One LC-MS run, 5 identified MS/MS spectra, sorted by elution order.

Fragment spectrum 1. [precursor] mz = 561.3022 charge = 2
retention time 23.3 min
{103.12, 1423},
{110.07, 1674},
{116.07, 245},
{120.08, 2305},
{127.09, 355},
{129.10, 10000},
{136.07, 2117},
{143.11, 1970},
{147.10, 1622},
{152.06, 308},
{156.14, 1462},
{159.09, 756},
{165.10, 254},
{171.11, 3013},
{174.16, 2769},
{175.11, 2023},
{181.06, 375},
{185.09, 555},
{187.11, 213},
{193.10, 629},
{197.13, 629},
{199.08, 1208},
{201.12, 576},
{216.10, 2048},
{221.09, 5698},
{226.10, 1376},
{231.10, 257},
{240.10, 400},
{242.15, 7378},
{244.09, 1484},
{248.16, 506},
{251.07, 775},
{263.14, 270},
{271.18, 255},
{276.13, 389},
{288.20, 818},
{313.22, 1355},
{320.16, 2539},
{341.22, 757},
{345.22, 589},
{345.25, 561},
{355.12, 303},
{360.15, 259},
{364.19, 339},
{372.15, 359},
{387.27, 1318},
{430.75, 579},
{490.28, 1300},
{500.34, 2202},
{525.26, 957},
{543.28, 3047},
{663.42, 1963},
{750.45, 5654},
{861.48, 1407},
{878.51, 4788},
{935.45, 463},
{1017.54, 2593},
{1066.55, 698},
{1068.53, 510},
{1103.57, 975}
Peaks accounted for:
immonium Y: 136.07
a2: 216.10
b2: 244.09
y2-NH3: 271.18
y2: 288.20
b3-NH3: 355.12
internal SYI: 364.19
b3: 372.15
y3: 387.27
y7-H2O²⁺: 430.75
y5: 663.42
y6: 750.45
y7-NH3: 861.48
y7: 878.51
Candidate: NEQSYIVIR, 0.99

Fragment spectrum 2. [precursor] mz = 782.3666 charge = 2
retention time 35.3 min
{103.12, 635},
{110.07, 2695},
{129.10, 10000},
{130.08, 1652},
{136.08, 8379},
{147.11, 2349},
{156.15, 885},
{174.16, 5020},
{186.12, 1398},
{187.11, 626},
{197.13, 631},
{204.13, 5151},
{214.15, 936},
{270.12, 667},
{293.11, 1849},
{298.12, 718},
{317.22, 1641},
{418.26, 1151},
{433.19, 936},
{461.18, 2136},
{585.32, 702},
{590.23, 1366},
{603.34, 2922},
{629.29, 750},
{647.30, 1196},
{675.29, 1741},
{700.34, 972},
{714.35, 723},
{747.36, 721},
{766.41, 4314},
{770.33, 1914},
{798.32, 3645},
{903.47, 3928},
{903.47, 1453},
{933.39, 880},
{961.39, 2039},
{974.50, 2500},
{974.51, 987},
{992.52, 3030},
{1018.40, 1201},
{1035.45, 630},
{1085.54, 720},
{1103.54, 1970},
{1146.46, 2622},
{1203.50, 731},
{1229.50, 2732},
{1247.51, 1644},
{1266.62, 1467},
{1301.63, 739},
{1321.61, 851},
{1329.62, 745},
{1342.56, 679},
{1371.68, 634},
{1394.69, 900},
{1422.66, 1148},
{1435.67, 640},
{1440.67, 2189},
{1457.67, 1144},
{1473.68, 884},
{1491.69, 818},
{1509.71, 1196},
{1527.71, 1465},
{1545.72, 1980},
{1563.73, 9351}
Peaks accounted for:
immonium H: 110.07
y1-H2O: 129.10
immonium Y: 136.08
y1: 147.11
y2: 204.13
a2: 270.12
internal YE: 293.11
b2: 298.12
y3: 317.22
y4: 418.26
a3: 433.19
b3: 461.18
b4: 590.23
y6: 603.34
y7: 766.41
a6: 770.33
b6: 798.32
y8: 903.47
a7: 933.39
b7: 961.39
y9: 974.50
b8: 1018.40
y10-H2O: 1085.54
y10: 1103.54
b9: 1146.46
b10-H2O: 1229.50
b10: 1247.51
y11: 1266.62
y12-NH3: 1435.67
p: 1563.73
Candidate: (pyro)-QWYEAHYGQTLGK, 0.99

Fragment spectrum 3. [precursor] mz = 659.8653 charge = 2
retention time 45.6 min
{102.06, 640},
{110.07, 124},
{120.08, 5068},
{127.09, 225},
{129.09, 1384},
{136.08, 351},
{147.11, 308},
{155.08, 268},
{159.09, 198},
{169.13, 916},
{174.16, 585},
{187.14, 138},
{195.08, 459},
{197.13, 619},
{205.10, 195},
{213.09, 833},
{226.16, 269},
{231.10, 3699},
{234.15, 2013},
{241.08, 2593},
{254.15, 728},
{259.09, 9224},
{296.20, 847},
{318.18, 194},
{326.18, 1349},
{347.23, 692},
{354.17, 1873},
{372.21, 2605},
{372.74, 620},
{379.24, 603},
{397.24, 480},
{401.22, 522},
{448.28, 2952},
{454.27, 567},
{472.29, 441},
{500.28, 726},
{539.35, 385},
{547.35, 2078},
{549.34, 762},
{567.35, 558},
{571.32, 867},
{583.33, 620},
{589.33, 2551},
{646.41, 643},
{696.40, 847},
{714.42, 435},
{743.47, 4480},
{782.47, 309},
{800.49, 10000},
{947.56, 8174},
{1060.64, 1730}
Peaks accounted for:
a1: 102.06
immonium F: 120.08
internal GP-CO: 127.09
y1: 147.11
internal GP: 155.08
internal PV-CO: 169.13
internal PV: 197.13
internal FG: 205.10
a2: 231.10
y2: 234.15
b2-H2O: 241.08
internal GPV: 254.15
b2: 259.09
internal PVV: 296.20
internal IFG: 318.18
y3: 347.23
internal PVVT: 397.24
internal FGPV: 401.22
y4: 448.28
y5: 547.35
y6: 646.41
y7: 743.47
y8-H2O: 782.47
y8: 800.49
y9: 947.56
y10: 1060.64
Candidate: EEIFGPVVTISK, 0.99

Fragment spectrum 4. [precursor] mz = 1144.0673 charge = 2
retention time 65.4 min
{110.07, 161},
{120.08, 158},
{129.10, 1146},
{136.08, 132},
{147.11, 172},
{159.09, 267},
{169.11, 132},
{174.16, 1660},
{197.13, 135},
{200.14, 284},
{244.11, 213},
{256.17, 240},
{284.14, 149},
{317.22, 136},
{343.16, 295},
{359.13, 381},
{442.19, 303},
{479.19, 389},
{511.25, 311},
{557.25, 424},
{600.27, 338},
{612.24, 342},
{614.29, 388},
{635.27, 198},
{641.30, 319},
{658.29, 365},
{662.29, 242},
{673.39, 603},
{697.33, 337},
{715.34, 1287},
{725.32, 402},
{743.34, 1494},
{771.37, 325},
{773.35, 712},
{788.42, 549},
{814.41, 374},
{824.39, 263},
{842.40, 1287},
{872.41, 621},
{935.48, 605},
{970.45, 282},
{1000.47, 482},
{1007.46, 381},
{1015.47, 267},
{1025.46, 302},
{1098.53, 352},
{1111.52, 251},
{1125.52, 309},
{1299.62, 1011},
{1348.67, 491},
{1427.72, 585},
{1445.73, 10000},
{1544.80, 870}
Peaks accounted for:
immonium F: 120.08
y1-H2O: 129.10
y1: 147.11
immonium W: 159.09
internal VP: 197.13
internal GW: 244.11
b3: 256.17
y3: 317.22
internal DGW: 359.13
internal PGENL: 511.25
b6: 557.25
y6: 673.39
a7: 715.34
b7-H2O: 725.32
b7: 743.34
y7: 788.42
a8: 814.41
b8-H2O: 824.39
b8: 842.40
y8: 935.48
b11: 1125.52
y12: 1348.67
y13-H2O: 1427.72
y13: 1445.73
y14: 1544.80
Candidate: AAIEDGWVPGENLFDVQEAVK, 0.99

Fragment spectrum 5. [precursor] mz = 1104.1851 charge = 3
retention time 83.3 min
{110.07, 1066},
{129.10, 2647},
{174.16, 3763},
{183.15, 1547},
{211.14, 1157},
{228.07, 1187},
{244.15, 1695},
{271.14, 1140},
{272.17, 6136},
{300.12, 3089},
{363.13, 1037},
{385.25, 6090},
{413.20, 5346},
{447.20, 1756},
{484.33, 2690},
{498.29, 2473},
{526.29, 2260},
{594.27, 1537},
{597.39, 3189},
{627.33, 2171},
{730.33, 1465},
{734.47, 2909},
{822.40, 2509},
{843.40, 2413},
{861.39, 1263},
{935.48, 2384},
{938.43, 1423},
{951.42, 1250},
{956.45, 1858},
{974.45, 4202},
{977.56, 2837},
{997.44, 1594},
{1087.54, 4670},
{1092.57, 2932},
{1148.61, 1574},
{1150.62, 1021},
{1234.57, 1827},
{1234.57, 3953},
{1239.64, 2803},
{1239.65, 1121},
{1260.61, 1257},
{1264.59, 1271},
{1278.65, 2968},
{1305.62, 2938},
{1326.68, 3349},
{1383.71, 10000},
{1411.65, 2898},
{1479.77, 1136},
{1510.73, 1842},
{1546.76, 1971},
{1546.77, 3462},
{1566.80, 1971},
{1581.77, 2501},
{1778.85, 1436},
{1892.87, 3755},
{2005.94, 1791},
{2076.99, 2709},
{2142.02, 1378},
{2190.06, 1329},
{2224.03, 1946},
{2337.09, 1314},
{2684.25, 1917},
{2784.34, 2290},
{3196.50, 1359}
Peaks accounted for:
immonium H: 110.07
a2: 183.15
b2: 211.14
y2: 272.17
internal PSD: 300.12
y3: 385.25
b4: 413.20
y4: 484.33
a5: 498.29
b5: 526.29
b6: 627.33
y6: 734.47
b8: 843.40
y16-NH3²⁺: 938.43
b9-H2O: 956.45
b9: 974.45
y8: 977.56
b10: 1087.54
y9: 1092.57
b11: 1234.57
y10: 1239.65
b12: 1305.62
y11: 1326.68
y12: 1383.71
y13: 1546.76
y15: 1778.85
y16: 1892.87
y17: 2005.94
y18: 2076.99
y19: 2224.03
y20: 2337.09
y23: 2684.25
Candidate: LPSDITTDMLM(ox)AINCEYGSFDNEHLVLPR, 0.98

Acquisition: Enzyme used for proteolysis: trypsin.